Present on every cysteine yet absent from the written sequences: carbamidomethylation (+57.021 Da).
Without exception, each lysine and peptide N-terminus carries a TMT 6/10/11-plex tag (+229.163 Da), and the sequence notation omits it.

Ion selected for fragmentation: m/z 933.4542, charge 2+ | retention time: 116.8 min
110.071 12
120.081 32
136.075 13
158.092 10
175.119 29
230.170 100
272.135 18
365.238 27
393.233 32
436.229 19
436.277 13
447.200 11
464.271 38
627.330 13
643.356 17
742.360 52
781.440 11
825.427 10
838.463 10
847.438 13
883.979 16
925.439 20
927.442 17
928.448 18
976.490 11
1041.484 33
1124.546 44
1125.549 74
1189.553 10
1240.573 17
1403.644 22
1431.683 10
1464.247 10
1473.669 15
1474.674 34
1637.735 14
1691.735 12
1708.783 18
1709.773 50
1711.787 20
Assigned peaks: 175.119: y1 +R; 436.229: y3 +FN; 825.427: y6 +FIE; 1124.546: y9 +GQN; 1473.669: y12 +AYD; 393.233: b1 +Y; 464.271: b2 +A; 627.330: b3 +Y; 742.360: b4 +D; 927.442: b6 +GQ; 1041.484: b7 +N; 158.092: y1-NH3; 272.135: y2-NH3; 365.238: a1; 436.277: a2; 447.200: internal-GQNF; 120.081: immonium F; 136.075: immonium Y; 230.170: intact tag; 928.448: b6+i
Assignment: YAYDGQNFIEFNR
ID confidence: 99%
Competing matches: none found
Modifications: only the fixed ones | Formula: C83[13C]4H121N20[15N]O25 | Cleavages seen: 8 of 12 | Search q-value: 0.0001 | Taxon: Felis catus | Observed mass: 1864.894 Da | Order not fixed by the main ion series: G5-Q6, F8-E10, F11-N12

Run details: The sample was sourced from Felis catus. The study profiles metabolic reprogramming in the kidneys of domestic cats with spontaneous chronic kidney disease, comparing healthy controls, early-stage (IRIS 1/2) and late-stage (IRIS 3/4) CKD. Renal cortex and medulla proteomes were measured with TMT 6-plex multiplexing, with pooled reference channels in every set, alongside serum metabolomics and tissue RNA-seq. Experimental condition: material: kidney medulla. The digesting enzyme was trypsin. Mass spectrometer: Orbitrap Fusion Lumos.